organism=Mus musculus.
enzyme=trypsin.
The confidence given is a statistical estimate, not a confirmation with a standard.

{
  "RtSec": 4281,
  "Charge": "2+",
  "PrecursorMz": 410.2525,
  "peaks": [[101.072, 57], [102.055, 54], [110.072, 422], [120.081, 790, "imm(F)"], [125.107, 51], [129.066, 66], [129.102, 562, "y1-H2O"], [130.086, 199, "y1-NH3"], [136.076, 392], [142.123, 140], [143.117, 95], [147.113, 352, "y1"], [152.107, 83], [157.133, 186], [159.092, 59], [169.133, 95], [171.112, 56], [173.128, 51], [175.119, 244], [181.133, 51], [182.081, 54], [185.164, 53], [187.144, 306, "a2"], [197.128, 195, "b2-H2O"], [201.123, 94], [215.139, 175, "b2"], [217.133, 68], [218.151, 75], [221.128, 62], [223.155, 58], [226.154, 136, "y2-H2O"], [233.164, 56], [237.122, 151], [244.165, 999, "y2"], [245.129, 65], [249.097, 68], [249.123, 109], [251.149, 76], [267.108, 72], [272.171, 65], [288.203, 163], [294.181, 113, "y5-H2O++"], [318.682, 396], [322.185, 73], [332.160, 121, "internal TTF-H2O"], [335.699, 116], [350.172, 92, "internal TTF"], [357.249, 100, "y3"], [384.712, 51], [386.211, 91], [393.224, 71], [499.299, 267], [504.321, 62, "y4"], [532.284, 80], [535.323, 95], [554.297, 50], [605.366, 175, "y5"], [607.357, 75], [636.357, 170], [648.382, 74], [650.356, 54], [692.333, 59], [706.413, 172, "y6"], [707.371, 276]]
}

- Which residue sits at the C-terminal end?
  Lysine, written K.

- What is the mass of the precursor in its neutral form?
  With 1.00728 as the proton mass, (m/z − 1.00728) × 2 = 818.490 Da.

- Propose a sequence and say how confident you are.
  * LTTFIPK: very strong, 99%

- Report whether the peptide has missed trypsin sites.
  None present.

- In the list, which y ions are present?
  y1, y2, y3, y4, y5 and y6.

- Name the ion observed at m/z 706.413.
  m/z 706.413 represents y6, namely the last 6 residues (TTFIPK), charge 1+.